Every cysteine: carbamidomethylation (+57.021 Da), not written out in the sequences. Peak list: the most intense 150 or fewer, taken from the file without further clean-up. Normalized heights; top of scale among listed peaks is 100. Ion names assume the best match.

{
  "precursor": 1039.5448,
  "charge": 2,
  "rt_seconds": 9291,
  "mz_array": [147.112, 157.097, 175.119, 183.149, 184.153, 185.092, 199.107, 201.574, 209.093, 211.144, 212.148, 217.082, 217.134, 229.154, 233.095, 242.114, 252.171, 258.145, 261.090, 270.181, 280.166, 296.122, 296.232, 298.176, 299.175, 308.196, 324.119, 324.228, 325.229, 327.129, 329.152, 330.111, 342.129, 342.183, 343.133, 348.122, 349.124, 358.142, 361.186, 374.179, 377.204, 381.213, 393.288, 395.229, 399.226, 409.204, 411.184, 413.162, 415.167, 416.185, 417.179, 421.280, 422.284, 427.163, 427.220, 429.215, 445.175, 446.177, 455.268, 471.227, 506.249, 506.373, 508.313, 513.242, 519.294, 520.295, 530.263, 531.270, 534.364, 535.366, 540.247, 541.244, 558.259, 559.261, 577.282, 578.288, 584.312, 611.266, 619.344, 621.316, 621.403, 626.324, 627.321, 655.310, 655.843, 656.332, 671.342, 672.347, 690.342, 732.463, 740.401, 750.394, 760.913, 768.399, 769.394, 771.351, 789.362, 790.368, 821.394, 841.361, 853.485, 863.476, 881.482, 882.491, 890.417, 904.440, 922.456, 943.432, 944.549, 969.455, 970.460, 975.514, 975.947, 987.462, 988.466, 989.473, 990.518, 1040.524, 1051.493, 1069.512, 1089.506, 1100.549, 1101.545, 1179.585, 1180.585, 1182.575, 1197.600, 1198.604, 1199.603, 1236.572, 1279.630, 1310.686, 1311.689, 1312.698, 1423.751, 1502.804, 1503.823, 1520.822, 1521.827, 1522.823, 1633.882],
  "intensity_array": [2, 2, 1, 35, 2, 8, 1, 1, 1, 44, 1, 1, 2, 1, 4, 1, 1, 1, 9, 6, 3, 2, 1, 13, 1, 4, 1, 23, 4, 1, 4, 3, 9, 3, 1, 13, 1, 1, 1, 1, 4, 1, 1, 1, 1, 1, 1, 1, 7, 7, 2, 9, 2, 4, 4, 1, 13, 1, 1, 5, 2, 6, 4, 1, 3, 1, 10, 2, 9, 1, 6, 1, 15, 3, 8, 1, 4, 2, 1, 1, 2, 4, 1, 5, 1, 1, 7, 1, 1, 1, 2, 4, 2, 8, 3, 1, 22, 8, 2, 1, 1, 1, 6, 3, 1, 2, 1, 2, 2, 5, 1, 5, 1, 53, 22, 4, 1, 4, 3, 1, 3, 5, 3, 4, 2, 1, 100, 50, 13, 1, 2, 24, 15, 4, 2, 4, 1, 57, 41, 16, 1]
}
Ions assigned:
147.112 y1+
157.097 SP-CO internal
183.149 PI-CO internal
184.153 PI-CO internal isotope
185.092 SP internal
199.107 PT internal
211.144 PI internal
212.148 PI internal isotope
217.082 ES internal
233.095 a2+
258.145 y2-H2O+
261.090 b2+
280.166 SPI-H2O internal
298.176 SPI internal
308.196 PIP internal
324.228 IPI internal
325.229 IPI internal isotope
330.111 b3-H2O+
348.122 b3+
349.124 b3+ isotope
377.204 y3+
395.229 SPIP internal
411.184 PTPD internal
417.179 a4+
421.280 PIPI internal
422.284 PIPI internal isotope
427.163 b4-H2O+
427.220 ESPI internal
445.175 b4+
446.177 b4+ isotope
506.249 y4+
530.263 a5+
531.270 a5+ isotope
534.364 PIPIL internal
535.366 PIPIL internal isotope
540.247 b5-H2O+
558.259 b5+
559.261 b5+ isotope
577.282 y5+
578.288 y5+ isotope
611.266 PTPDAE internal
655.310 b6+
655.843 y12++
740.401 a7+
750.394 b7-H2O+
760.913 y14++
768.399 b7+
771.351 y7-H2O+
789.362 y7+
790.368 y7+ isotope
853.485 a8+
863.476 b8-H2O+
881.482 b8+
882.491 b8+ isotope
890.417 y8+
969.455 y9-H2O+
970.460 y9-H2O+ isotope
987.462 y9+
988.466 y9+ isotope
989.473 y9+ 2nd isotope
1100.549 y10+
1101.545 y10+ isotope
1179.585 y11-H2O+
1180.585 y11-H2O+ isotope
1197.600 y11+
1198.604 y11+ isotope
1199.603 y11+ 2nd isotope
1310.686 y12+
1311.689 y12+ isotope
1312.698 y12+ 2nd isotope
1423.751 y13+
1502.804 y14-H2O+
1520.822 y14+
1521.827 y14+ isotope
1522.823 y14+ 2nd isotope
Hits:
- MESPIPILPLPTPDAETEK (prob. 99%)
Calculated monoisotopic mass: 2077.0653 Da
Error: +4.7 ppm
Bond coverage: 15 of 18
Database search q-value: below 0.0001
Precursor neutral mass: 2077.075 Da
Order not shown by the fragments: M1-E2, P13-D14, T17-E18

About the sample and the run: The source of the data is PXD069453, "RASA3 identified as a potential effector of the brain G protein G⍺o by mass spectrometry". The biological material was derived from Mus musculus. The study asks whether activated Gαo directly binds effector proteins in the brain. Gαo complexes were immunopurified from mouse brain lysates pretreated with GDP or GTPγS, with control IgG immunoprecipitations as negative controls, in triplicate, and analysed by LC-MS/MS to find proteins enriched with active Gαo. Whole brain lysate pretreated with GDP or GTPγS; anti-Gαo or control IgG crosslinked-bead IP; short SDS-PAGE gel plug, in-gel trypsin digestion; nanoACQUITY UPLC C18, Q Exactive Plus DDA HCD. Conditions of this sample: material: whole brain lysate immunoprecipitate; treatment: anti-Gαo IP, GDP; dose: 100 µM nucleotide; extract: gel plug in-gel tryptic digest. The proteins underwent trypsin digestion. Spectra were acquired on Q Exactive Plus.